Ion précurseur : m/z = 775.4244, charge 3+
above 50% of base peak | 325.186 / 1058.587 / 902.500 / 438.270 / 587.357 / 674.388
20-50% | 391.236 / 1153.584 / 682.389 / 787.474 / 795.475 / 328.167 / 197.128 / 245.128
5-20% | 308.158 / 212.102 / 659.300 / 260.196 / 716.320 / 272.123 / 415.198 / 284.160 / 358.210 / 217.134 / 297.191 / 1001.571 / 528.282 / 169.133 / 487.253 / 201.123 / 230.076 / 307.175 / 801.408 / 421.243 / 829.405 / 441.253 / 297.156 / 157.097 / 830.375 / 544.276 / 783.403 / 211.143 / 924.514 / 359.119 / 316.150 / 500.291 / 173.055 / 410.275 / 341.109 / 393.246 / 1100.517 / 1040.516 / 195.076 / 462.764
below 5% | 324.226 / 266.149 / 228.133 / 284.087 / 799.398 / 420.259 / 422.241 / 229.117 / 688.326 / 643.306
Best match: NPIIPFIEGDGIGVDISPVMIK - confident
Modifications: none; Precursor mass error: +0.7 ppm; Bond coverage: 15 of 21; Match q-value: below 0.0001; From protein: Isocitrate dehydrogenase [NADP] (icd, Q02NB5); Protein positions: 28-49
Peak labels:
157.097  internal GV
169.133  internal PV-CO
173.055  internal GD
195.076  b2-NH3+
197.128  internal PV
201.123  internal IS
211.143  internal PI
212.102  b2+
217.134  internal PF-CO
228.133  internal GIG
229.117  internal DI
230.076  internal GDG
245.128  internal PF
260.196  y2+
266.149  internal SPV-H2O
272.123  internal GVD
284.160  internal SPV
297.191  a3+
307.175  b3-H2O+
308.158  b3-NH3+
316.150  internal DIS
324.226  internal PII
325.186  b3+
328.167  internal PVM
358.210  internal IPF
359.119  internal EGDG
391.236  y3+
410.275  a4+
415.198  internal SPVM
420.259  b4-H2O+
421.243  b4-NH3+
438.270  b4+
441.253  internal PVMI
487.253  internal PFIE
544.276  internal PFIEG
587.357  y5+
659.300  internal PFIEGD
674.388  y6+
682.389  b6+
787.474  y7+
795.475  b7+
902.500  y8+
924.514  b8+
1001.571  y9+
1058.587  y10+
1153.584  b11+

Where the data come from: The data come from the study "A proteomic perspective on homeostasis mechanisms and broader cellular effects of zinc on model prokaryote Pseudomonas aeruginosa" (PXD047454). Species: Pseudomonas aeruginosa PAO1. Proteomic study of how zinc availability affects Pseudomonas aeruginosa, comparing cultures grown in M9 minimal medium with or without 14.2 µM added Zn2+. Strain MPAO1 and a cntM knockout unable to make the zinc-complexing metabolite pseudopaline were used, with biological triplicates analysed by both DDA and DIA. Conditions of this sample: material: cells; medium: M9 minimal medium; time: 16 h (mid-log phase). The proteins had been digested by trypsin. Data acquired on Q Exactive.